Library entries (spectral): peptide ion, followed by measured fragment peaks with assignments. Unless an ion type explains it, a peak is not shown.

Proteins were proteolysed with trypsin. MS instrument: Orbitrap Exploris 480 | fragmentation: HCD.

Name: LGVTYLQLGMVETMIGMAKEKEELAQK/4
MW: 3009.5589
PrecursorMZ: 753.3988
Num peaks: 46
101.0713 15 imm. Q
102.0553 14 imm. E
104.0538 39 imm. M
129.1029 17 y1-H2O
171.1141 31 b2
189.0703 12 internal GM
201.1261 18 internal VT
237.1253 19 internal TY-CO
242.1514 38 internal LQ
258.1468 24 y2-NH3
265.1214 21 internal TY
270.1847 15 b3
275.1756 11 y2
346.2105 14 y3
353.2203 13 b4-H2O
371.2314 12 b4
378.2054 16 internal TYL
405.2165 13 internal YLQ
459.2969 12 y4
516.2852 22 b5-H2O
534.2950 18 b5
681.3667 70 y12++
737.9057 50 y13++
738.4023 55 y13++ isotope
775.4376 35 b7
803.4254 44 y14++
845.4692 15 y7
853.9554 81 y15++
909.4768 19 y16-H2O++
909.9705 30 y16-NH3++
918.4739 97 y16++
945.5576 30 b9
968.0018 43 y17++
968.5081 66 y17++ isotope
974.5262 17 y8
1033.5173 25 y18++
1053.0492 17 y19-H2O++
1062.0414 100 y19++
1076.5800 17 b10
1118.5770 42 y20++
1173.6285 16 y10
1174.1008 17 y21-NH3++
1174.6090 28 y21-NH3++ isotope
1182.6062 16 y21++
1239.1328 13 y22++
1361.6997 25 y12
Confidence in the match: 99%